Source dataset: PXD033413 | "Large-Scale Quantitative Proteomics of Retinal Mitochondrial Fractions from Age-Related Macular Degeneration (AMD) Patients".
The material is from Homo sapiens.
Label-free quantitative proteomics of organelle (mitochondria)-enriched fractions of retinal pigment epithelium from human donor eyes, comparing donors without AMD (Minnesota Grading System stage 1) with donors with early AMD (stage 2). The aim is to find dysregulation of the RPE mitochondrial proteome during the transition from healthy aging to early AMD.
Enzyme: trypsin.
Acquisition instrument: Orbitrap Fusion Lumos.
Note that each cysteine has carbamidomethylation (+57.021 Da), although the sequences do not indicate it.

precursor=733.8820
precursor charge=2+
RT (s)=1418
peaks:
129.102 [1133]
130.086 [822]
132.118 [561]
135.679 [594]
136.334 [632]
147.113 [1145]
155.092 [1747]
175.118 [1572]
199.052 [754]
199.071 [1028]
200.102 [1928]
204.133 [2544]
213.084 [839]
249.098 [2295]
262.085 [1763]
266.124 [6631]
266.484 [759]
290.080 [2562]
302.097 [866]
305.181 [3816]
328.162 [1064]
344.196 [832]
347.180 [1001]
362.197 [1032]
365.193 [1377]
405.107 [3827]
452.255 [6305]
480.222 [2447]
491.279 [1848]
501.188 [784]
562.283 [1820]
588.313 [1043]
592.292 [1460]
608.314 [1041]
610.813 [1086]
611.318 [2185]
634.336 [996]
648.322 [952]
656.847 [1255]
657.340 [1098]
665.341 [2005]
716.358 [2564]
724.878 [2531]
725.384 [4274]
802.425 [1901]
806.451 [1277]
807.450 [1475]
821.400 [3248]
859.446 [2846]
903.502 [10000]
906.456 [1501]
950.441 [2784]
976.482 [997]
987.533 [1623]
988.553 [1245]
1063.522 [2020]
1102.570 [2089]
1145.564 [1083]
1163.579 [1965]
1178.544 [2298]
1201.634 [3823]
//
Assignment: HQVDKGPVDSVTGK
Confidence in the match: secure, 99%
Formula: C62H103N19O22
Share of listed intensity explained: 43%
Backbone bonds with an ion: 10 of 13
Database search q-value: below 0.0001
From protein: Plexin-B1 (PLXNB1, O43157)
What each peak is:
y1-H2O 129.102
y1-NH3 130.086
y1 147.113
y2 204.133
b2-NH3 249.098
b2 266.124
y3 305.181
b3-H2O 347.180
b3 365.193
b4 480.222
y5 491.279
b5 608.314
y13-NH3++ 656.847
b6 665.341
precursor-H2O++ 724.878
precursor-H2O++ 13C 725.384
y8 802.425
y9 859.446
b9 976.482
y10 987.533
b10 1063.522
y11 1102.570
b11-NH3 1145.564
y12 1201.634